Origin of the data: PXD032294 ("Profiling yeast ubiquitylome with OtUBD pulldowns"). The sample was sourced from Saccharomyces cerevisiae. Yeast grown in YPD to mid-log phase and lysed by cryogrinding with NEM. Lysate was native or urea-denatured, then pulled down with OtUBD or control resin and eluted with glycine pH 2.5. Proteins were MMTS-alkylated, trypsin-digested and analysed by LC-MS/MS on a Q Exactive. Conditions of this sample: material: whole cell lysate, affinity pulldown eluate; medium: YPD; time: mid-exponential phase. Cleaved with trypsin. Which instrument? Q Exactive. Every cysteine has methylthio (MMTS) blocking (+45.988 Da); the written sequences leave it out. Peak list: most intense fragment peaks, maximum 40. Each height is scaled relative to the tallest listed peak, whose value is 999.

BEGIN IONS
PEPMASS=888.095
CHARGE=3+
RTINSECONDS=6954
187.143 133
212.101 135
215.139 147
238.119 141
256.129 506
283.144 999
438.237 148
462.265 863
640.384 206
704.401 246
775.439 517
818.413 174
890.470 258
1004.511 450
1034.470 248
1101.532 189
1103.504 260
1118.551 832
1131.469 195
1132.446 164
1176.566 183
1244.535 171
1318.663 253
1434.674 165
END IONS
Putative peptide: FYPGTLSSFQTDSINNDAK[GG]SSLR [low, 40%]
Peaks accounted for: 283.144 a_2, 462.265 y_4, 1118.551 y_9, 775.439 y_6, 256.129 int. PGT, 1004.511 y_8, 890.470 y_7, 1318.663 y_11, 704.401 y_5, 1101.532 y_9-NH3, 1176.566 y_21^2, 215.139 int. TL, 238.119 int. PGT-H2O, 187.143 int. TL-CO